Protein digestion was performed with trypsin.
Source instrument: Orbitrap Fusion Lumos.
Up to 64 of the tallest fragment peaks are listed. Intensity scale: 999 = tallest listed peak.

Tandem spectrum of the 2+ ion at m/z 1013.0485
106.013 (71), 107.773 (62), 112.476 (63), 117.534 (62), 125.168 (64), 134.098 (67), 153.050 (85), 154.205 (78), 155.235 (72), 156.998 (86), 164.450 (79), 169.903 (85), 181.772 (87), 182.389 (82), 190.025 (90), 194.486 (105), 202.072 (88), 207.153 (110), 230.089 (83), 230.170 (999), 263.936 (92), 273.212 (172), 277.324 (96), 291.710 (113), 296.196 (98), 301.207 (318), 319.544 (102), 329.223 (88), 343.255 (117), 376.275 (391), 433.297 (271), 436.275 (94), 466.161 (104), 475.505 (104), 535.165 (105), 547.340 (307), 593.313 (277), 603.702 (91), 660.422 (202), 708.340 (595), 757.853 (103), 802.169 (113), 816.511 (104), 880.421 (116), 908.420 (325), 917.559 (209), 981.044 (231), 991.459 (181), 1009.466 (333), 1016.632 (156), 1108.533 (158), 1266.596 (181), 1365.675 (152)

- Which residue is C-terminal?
  K, that is, lysine.

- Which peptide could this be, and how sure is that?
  {"(tmt)-AYEDAETVTGVINGK(tmt)": 0.99}

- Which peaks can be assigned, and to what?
  tag ion	230.170
a1	273.212
b1	301.207
y1	376.275
y2	433.297
a2	436.275
y3	547.340
b3	593.313
y4	660.422
b4	708.340
y6	816.511
a6	880.421
b6	908.420
y7	917.559
b7-H2O	991.459
b7	1009.466
y8	1016.632
b8	1108.533
b10	1266.596
b11	1365.675

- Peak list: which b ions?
  b1, b3, b4, b6, b7, b8, b10 and b11.